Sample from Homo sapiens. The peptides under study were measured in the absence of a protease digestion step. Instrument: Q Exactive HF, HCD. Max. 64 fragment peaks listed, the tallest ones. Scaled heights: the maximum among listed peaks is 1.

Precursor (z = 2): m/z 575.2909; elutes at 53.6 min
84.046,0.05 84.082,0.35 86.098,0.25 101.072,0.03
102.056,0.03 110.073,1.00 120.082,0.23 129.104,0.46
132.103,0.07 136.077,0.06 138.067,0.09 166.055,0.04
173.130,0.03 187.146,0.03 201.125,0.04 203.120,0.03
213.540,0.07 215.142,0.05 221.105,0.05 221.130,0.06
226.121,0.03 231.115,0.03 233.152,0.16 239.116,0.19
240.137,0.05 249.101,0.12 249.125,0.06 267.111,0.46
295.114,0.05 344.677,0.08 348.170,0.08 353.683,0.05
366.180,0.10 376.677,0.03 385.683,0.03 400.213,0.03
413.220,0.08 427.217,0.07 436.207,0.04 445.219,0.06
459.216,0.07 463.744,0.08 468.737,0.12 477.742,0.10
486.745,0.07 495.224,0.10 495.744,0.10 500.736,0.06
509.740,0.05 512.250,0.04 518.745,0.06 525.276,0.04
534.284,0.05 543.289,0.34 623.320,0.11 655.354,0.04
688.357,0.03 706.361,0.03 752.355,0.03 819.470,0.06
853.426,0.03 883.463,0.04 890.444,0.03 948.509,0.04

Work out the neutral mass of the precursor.
1148.567 Da [(m/z − 1.00728) × 2].

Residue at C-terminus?
L/I (leucine or isoleucine).

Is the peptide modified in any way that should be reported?
Yes, namely oxidation on M6.

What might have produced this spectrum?
- HEVEKM[Oxidation]FTL [confident, 99%]

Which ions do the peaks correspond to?
110.07 immonium H; 267.11 b2; 84.08 immonium K-NH3; 543.29 prec-CH4SO^2; 86.10 immonium L/I; 120.08 immonium F; 239.12 a2; 233.15 y2; 249.10 b2-H2O; 623.32 b5; 495.22 b4; 366.18 b3; 348.17 b3-H2O; 132.10 y1; 459.22 b7^2; 500.74 b8-H2O^2; 249.13 internal FT; 221.13 internal FT-CO; 819.47 y7-CH4SO; 295.11 internal M[Oxidation]F; 84.05 immonium E-H2O; 509.74 b8^2; 215.14 y2-H2O; 948.51 y8-CH4SO; 883.46 y7; 655.35 y5; 231.12 internal FT-H2O; 853.43 b7-CH4SO; 376.68 b6-H2O^2; 706.36 b6-CH4SO; 102.06 immonium E; 385.68 b6^2

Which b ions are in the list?
b2, b3, b4, b5, b6, b7 and b8.

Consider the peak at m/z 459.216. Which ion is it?
m/z 459.216, ion b7^2, the first 7 residues (HEVEKMF), charge 2+.

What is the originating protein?
Vacuolar protein sorting-associated protein 33A (VPS33A, Q96AX1), residues 58 to 66.

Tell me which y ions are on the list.
y1, y2, y5 and y7.